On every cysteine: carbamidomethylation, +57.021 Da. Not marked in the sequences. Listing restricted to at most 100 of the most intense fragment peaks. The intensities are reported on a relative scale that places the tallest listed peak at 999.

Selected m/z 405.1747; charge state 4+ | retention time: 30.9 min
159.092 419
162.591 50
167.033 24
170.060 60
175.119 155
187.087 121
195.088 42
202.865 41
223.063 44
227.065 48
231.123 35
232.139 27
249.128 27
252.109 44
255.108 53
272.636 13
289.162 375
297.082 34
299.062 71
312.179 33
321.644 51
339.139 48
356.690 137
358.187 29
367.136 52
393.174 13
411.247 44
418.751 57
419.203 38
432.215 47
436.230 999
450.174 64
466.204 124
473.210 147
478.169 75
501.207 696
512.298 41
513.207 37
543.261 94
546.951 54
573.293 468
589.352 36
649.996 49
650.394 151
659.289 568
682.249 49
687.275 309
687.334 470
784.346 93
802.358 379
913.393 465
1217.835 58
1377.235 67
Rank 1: DRDGGWEDGGHFGGR (0.99)
Formula: C67H92N24O24
Monoisotopic mass: 1616.6716 Da
Error: -1.2 ppm
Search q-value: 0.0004
Source protein: Microtubule-associated protein (LOC113042654, A0A6P6JD67)
Observed mass: 1616.670 Da
Order not fixed by the main ion series: D1-G5
Peak identities: y1 = 175.119, y2 = 232.139, y3 = 289.162, y4 = 436.230, y5 = 573.293, y7 = 687.334, y8 = 802.358, y9++ = 466.204, b5 = 501.207, b6 = 687.275, y4-NH3 = 419.203, y8-H2O = 784.346, y8-NH3++ = 393.174, y9-H2O = 913.393, b2-NH3 = 255.108, a5 = 473.210, a6 = 659.289, internal GH = 195.088, internal GGH = 252.109, internal DGGH = 367.136, imm. W = 159.092

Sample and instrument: The sample derives from Carassius carassius. Sample conditions: material: brain; extract: phosphopeptides (TiO2 enrichment). Enzymatic digestion was performed using trypsin. The experiment used Q Exactive as its mass spectrometer.